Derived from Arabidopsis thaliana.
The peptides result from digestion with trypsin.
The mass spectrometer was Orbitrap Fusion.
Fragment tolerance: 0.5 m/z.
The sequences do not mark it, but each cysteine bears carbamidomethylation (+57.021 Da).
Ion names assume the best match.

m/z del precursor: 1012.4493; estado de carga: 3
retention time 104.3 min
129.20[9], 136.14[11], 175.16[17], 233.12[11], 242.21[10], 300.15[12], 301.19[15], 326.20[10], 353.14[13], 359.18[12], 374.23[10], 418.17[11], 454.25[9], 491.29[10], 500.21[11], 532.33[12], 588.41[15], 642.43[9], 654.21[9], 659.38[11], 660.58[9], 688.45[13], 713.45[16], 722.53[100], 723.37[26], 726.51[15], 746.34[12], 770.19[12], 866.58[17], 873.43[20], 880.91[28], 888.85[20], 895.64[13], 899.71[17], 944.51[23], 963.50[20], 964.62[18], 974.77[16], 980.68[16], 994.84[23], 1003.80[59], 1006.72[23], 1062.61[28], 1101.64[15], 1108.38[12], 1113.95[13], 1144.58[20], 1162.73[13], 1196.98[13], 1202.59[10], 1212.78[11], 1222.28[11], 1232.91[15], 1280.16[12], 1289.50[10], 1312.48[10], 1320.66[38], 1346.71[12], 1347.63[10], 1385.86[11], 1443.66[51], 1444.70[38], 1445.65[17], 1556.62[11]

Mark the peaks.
{"imm(Y)": 136.14, "y1": 175.16, "b5": 588.41, "y12-H2O++": 713.45, "y12++": 722.53, "y5": 726.51, "y6": 873.43, "y7": 944.51, "b8": 963.50, "parent-H2O+++": 1006.72, "b9": 1062.61, "y18-H2O++": 1101.64, "y9": 1202.59, "y21-H2O++": 1280.16, "y10 or y21++": 1289.50, "y11": 1346.71, "y11 isotope": 1347.63, "y12": 1443.66, "y12 isotope": 1444.70, "y13": 1556.62}

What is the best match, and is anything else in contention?
LTDEEIDFVQECLPGSEEAFCDYLR - very high

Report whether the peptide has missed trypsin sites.
Missed sites: 0.

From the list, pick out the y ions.
y1, y5, y6, y7, y9, y11, y12 and y13.

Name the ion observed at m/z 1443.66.
Assignment for m/z 1443.66: y12, i.e. the last 12 residues (PGSEEAFCDYLR), charge 1+.